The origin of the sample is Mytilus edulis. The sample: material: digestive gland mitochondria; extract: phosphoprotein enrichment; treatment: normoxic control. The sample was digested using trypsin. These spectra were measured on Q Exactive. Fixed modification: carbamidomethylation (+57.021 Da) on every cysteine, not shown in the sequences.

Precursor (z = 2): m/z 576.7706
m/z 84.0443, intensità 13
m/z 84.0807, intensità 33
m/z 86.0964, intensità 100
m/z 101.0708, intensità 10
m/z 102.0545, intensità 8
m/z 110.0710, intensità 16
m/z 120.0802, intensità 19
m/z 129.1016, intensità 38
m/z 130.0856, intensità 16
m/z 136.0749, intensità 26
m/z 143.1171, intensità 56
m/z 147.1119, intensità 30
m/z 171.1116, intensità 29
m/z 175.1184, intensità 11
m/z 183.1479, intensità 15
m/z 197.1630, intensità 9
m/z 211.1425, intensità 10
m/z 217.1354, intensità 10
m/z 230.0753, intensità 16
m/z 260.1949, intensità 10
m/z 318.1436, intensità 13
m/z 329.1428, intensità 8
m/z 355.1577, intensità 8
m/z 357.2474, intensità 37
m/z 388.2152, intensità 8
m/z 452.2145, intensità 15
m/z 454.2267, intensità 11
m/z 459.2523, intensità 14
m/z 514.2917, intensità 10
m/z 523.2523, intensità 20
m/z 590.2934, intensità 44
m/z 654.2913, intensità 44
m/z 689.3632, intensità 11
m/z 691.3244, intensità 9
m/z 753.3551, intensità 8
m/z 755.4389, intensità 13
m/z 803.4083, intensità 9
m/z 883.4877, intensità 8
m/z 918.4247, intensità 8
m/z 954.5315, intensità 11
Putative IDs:
- GLDNVMASM[Oxidation]AK | 99%
Calculated monoisotopic mass: 1151.5315 Da | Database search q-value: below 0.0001
Assignments:
m/z 84.0443, intensità 13 "?"
m/z 84.0807, intensità 33 "K-NH3 immonium"
m/z 86.0964, intensità 100 "L/I immonium"
m/z 101.0708, intensità 10 "?"
m/z 102.0545, intensità 8 "?"
m/z 110.0710, intensità 16 "?"
m/z 120.0802, intensità 19 "?"
m/z 129.1016, intensità 38 "y1-H2O"
m/z 130.0856, intensità 16 "y1-NH3"
m/z 136.0749, intensità 26 "?"
m/z 143.1171, intensità 56 "a2"
m/z 147.1119, intensità 30 "y1"
m/z 171.1116, intensità 29 "b2"
m/z 175.1184, intensità 11 "?"
m/z 183.1479, intensità 15 "?"
m/z 197.1630, intensità 9 "?"
m/z 211.1425, intensità 10 "?"
m/z 217.1354, intensità 10 "?"
m/z 230.0753, intensità 16 "DN internal"
m/z 260.1949, intensità 10 "?"
m/z 318.1436, intensità 13 "?"
m/z 329.1428, intensità 8 "DNV internal"
m/z 355.1577, intensità 8 "?"
m/z 357.2474, intensità 37 "?"
m/z 388.2152, intensità 8 "y4-CH4SO"
m/z 452.2145, intensità 15 "y4"
m/z 454.2267, intensità 11 "?"
m/z 459.2523, intensità 14 "y5-CH4SO"
m/z 514.2917, intensità 10 "?"
m/z 523.2523, intensità 20 "y5"
m/z 590.2934, intensità 44 "y6-CH4SO"
m/z 654.2913, intensità 44 "y6"
m/z 689.3632, intensità 11 "y7-CH4SO"
m/z 691.3244, intensità 9 "?"
m/z 753.3551, intensità 8 "y7"
m/z 755.4389, intensità 13 "?"
m/z 803.4083, intensità 9 "y8-CH4SO"
m/z 883.4877, intensità 8 "?"
m/z 918.4247, intensità 8 "y9-CH4SO"
m/z 954.5315, intensità 11 "?"